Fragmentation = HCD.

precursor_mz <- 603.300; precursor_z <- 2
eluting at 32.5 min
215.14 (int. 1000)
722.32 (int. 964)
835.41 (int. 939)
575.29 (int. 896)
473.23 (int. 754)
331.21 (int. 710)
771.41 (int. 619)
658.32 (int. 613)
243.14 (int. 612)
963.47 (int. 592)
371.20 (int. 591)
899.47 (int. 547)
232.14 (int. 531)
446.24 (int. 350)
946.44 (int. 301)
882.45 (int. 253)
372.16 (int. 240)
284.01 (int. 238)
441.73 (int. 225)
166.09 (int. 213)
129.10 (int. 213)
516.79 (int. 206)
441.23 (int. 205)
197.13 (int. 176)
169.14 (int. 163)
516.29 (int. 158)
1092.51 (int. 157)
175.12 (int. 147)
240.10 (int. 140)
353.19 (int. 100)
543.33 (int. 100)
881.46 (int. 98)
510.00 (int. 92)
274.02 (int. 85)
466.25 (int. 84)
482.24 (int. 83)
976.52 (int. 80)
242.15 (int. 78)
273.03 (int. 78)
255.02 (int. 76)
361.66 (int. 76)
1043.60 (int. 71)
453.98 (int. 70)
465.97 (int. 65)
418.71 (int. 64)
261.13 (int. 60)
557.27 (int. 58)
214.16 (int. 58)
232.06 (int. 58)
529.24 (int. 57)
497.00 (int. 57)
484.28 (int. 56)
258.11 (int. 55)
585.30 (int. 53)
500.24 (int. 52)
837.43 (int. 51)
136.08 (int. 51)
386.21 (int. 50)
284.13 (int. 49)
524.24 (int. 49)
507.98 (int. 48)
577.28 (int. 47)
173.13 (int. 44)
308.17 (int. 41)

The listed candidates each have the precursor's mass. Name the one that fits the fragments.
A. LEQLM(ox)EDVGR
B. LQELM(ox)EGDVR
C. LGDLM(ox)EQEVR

Answer: A

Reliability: 99%
Assignments: 215.14 a2; 722.32 y6; 835.41 y7; 575.29 y5; 473.23 y8-H2O++; 331.21 y3; 771.41 y7-CH4SO; 658.32 y6-CH4SO; 243.14 b2; 963.47 y8; 371.20 b3; 899.47 y8-CH4SO; 232.14 y2; 446.24 y4; 946.44 y8-NH3; 1092.51 y9; 175.12 y1; 240.10 EQ-H2O internal; 353.19 b3-H2O; 482.24 y8++; 242.15 QL internal; 361.66 y6++; 261.13 LM(ox) internal; 557.27 y5-H2O; 214.16 QL-CO internal; 484.28 b4; 258.11 EQ internal